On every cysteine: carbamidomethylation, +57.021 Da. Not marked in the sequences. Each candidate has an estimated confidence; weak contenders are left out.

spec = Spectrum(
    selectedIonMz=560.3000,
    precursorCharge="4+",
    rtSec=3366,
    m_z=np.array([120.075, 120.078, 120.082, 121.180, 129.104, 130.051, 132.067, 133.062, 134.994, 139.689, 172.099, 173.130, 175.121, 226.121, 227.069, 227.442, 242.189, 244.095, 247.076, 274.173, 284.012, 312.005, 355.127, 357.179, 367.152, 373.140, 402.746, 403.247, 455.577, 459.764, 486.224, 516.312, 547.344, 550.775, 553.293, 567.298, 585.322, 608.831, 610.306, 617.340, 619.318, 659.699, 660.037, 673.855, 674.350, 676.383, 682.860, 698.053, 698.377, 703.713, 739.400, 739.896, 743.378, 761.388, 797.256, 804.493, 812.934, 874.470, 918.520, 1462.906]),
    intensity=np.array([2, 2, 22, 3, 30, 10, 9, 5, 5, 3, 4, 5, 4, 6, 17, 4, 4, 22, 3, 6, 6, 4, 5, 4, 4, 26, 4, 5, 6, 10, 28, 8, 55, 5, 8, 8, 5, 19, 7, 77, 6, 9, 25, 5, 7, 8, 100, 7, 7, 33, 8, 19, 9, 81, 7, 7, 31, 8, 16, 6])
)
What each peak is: 120.082 -> Imm-F | 129.104 -> y1-H2O+ | 130.051 -> b1+ | 227.069 -> b2-H2O+ | 242.189 -> int. IK | 244.095 -> int. DQ | 247.076 -> int. MD | 274.173 -> y4++ | 355.127 -> b3-H2O+ | 357.179 -> int. DQI | 373.140 -> b3+ | 402.746 -> y6++ | 455.577 -> y11+++ | 459.764 -> y7++ | 486.224 -> b4+ | 516.312 -> y8++ | 547.344 -> y4+ | 608.831 -> y10-NH3++ | 617.340 -> y10++ | 673.855 -> y11-H2O++ | 674.350 -> y11-NH3++ | 676.383 -> y5+ | 682.860 -> y11++ | 703.713 -> y17+++ | 739.400 -> y12++ | 743.378 -> b6-H2O+ | 761.388 -> b6+ | 804.493 -> y6+ | 812.934 -> y13++ | 874.470 -> b7+ | 918.520 -> y7+
Match: [Acetyl]-SDQIKFIMDSLNKEPFRK, high, 99%
Chemical formula: C100H160N26O30S
Backbone bonds with an ion: 12 of 17
Source protein: Intraflagellar transport protein 81 homolog (IFT81, Q8WYA0)
Position in protein: 2-19
Taxon: Homo sapiens
Neutral mass: 2237.171 Da

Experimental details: The sample was sourced from Homo sapiens. Protease used: trypsin. Tandem mass spectra were obtained by HCD.